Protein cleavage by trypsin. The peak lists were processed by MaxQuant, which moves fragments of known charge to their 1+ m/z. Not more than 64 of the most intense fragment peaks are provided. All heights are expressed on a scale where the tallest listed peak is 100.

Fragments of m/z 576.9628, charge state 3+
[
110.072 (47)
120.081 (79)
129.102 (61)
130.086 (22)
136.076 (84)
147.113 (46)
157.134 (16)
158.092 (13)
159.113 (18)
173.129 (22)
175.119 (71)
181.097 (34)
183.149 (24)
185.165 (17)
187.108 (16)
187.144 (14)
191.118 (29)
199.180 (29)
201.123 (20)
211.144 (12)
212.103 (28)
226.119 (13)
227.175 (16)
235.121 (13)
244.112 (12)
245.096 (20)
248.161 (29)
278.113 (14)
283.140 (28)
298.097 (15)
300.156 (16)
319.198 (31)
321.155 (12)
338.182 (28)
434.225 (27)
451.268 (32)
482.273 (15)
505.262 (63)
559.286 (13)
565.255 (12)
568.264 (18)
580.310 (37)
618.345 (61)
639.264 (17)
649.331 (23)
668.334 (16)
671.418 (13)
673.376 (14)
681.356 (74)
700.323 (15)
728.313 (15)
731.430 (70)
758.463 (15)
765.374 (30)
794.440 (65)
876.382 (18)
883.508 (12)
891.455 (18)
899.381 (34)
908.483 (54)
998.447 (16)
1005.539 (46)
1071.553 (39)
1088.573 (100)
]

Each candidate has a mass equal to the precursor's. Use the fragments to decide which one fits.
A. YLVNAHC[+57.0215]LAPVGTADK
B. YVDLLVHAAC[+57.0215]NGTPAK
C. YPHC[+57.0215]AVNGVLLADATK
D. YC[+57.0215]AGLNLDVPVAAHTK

YPHC[+57.0215]AVNGVLLADATK (C).

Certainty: 99%
Assignments: 147.113 y1 +K | 248.161 y2 +T | 319.198 y3 +A | 434.225 y4 +D | 505.262 y5 +A | 618.345 y6 +L | 731.430 y7 +L | 728.313 b6 | 899.381 b8 +NG | 998.447 b9 +V | 129.102 y1-H2O | 130.086 y1-NH3 | 700.323 a6 | 300.156 int. LAD | 565.255 int. PHC[+57.0215]AV | 110.072 imm. H | 136.076 imm. Y